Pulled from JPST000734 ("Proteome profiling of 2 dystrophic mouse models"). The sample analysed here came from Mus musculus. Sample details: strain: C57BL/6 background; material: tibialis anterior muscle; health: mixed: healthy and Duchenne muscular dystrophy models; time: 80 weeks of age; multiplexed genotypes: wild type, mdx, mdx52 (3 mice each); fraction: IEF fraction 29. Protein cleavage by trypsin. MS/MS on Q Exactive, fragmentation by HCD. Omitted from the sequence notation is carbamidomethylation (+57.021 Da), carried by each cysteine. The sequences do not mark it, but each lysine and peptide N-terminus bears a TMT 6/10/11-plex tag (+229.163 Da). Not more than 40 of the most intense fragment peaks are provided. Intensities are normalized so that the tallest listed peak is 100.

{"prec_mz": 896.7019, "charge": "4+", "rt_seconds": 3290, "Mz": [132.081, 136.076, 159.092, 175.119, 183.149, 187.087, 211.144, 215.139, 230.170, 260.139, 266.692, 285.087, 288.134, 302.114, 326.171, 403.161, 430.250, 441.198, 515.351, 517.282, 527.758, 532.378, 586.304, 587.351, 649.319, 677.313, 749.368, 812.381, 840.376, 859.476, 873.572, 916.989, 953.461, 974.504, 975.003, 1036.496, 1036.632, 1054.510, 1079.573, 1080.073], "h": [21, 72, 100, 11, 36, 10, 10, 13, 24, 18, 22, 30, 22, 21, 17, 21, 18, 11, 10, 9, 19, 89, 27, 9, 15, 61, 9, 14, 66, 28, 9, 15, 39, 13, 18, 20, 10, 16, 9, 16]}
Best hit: AESCYLTWDAPLDN[+0.9840]GGSEITHYIIDKR - 98%
Mass error: +2.2 ppm | Explained intensity: 88% | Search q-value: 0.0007 | Source protein: Titin (Ttn, A2ASS6) | Residues: 17300-17326 | Protein's organism: Mus musculus | Neutral mass: 3582.778 Da | Stretches of unproven order: A1-E2, W8-A10, P11-L12, G15-T20, I23-D25
Explained peaks:
ion	m/z
imm W	159.092
y2	532.378
imm Y	136.076
b5	840.376
b4	677.313
b6	953.461
internal-PL-CO	183.149
y13²⁺	859.476
intact tag	230.170
y2²⁺	266.692
internal-TW	288.134
internal-TWD	403.161
internal-WD	302.114
b7-H2O	1036.496
y15²⁺ 13C	975.003
internal-TW-CO	260.139
b2	430.250
internal-PLD	326.171
y17²⁺ 13C	1080.073
b7	1054.510
y14²⁺	916.989
a4	649.319
a5	812.381
internal-LT	215.139
y15²⁺	974.504
internal-PLDN[+0.9840]	441.198
y1	175.119
y2-NH3	515.351
internal-PL	211.144
y6	1036.632
y17²⁺	1079.573
b3	517.282
y5	873.572
y7²⁺	587.351